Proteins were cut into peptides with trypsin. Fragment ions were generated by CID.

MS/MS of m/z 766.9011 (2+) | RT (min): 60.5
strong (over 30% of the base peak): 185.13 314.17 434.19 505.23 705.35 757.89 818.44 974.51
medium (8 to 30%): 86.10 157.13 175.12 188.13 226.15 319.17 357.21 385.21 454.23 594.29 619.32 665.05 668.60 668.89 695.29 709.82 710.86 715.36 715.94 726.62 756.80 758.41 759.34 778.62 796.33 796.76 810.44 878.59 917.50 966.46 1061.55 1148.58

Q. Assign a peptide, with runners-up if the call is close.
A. LAEASSGVLSLADGSR
How sure: 99%

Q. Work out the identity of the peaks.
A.
175.12: y1
319.17: y3
434.19: y4
505.23: y5
705.35: y7
818.44: y8
917.50: y9
974.51: y10
1061.55: y11
1148.58: y12
185.13: b2
314.17: b3
385.21: b4
715.36: b8
454.23: b5-H2O
810.44: b9-H2O
157.13: a2
357.21: a4
757.89: prec-H2O++
86.10: imm. L/I

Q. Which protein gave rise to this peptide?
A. Flavin-nucleotide-binding protein (HFX_0936, I3R345), residues 21 to 36.